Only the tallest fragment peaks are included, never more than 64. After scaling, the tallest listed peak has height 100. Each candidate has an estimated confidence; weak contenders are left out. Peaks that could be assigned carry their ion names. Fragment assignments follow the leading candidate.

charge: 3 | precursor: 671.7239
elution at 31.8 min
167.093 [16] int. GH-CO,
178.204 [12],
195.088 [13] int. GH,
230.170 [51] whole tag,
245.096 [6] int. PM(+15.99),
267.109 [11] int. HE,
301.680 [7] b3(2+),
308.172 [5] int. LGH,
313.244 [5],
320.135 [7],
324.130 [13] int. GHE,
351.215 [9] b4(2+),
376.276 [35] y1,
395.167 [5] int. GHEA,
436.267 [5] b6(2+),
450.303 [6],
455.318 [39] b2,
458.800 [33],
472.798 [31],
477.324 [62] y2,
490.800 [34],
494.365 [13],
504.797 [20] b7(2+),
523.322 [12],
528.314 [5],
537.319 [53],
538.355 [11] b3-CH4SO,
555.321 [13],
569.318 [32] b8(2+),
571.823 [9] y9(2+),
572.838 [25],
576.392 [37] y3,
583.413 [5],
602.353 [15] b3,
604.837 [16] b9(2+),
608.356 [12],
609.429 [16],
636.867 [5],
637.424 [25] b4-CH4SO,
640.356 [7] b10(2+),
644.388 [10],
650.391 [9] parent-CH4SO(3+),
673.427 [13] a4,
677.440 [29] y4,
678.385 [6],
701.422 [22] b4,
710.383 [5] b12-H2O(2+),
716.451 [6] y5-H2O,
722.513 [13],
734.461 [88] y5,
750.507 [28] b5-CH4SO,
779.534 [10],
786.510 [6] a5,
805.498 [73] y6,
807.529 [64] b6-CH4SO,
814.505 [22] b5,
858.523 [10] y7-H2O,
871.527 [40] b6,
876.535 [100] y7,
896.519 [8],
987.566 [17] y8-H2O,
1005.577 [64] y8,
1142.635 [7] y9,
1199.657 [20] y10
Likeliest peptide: K(+229.16)PM(+15.99)VLGHEAAGTVTK(+229.16)
ID confidence: 80%
Runners-up: (+229.16)-KPM(+15.99)VLGHEAAGTVTK(+229.16), probability 20%
Protein match: Sorbitol dehydrogenase (Sord, Q64442) | Taxon: Mus musculus

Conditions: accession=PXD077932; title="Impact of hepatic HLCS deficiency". Species of origin: Mus musculus. Experimental condition: run type: fraction series; material: liver; genotype: Hlcs floxed; time: 24 h fasted; tmt mix: eGFP-injected control and iCre-injected Hlcs liver knockout; fraction: 3. Proteolytic enzyme: trypsin. Instrument = Orbitrap Fusion Lumos; fragmentation = HCD.